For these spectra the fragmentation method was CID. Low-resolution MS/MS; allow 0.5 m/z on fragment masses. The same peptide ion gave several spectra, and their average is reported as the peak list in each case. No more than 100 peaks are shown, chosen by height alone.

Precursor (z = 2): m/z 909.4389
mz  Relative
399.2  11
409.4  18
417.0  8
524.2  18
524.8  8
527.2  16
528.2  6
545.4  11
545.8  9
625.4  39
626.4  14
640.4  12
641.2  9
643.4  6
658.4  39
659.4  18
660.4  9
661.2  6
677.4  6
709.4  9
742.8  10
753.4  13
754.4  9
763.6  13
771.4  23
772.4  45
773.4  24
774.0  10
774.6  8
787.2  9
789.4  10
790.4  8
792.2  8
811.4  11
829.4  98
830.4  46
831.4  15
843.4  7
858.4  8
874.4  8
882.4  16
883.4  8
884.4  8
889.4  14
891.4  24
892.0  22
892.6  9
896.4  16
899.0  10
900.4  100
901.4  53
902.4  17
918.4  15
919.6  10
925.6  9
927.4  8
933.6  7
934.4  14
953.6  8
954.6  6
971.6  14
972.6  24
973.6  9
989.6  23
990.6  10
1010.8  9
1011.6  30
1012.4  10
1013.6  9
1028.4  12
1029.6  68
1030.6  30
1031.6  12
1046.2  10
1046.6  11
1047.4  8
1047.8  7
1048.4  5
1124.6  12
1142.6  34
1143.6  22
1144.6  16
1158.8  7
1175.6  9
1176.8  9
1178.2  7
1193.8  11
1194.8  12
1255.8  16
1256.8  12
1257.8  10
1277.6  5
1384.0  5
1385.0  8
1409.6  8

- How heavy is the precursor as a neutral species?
  Mass (neutral) 1816.863 Da, computed as (m/z − 1.00728) × 2.

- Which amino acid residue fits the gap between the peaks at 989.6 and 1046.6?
  It works out to 57.0, which fits glycine (G) (residue mass 57.0).

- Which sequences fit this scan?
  {"EGFTQLLEAGFTDSFR": "99%"}

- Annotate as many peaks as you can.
  y(3)	409.4
y(4)	524.2
b(5)-18	545.4
y(5)	625.4
y(5) iso1	626.4
b(6)-18	658.4
b(7)-18	771.4
y(6)	772.4
y(6) iso1	773.4
b(7)	789.4
y(7)-18	811.4
y(7)	829.4
y(7) iso1	830.4
y(8)	900.4
y(8) iso1	901.4
b(8)	918.4
b(8) iso1	919.6
b(9)-18	971.6
b(9)-17	972.6
b(9)-17 iso1	973.6
b(9)	989.6
b(9) iso1	990.6
y(9)	1029.6
y(9) iso1	1030.6
b(10)	1046.6
b(10) iso1	1047.4
y(10)	1142.6
y(10) iso1	1143.6
b(11)-18	1175.6
b(11)	1193.8
y(11)	1255.8
y(11) iso1	1256.8
b(12)-17	1277.6
y(12)	1384.0
b(13)	1409.6

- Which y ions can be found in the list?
  y3, y4, y5, y6, y7, y8, y9, y10, y11 and y12.

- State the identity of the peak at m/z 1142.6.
  The ion at m/z 1142.6 is y(10), corresponding to the last 10 residues (LEAGFTDSFR), charge 1+.

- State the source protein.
  DNA repair nuclease APEX1 (apex1, A0MTA1), residues 231 to 246.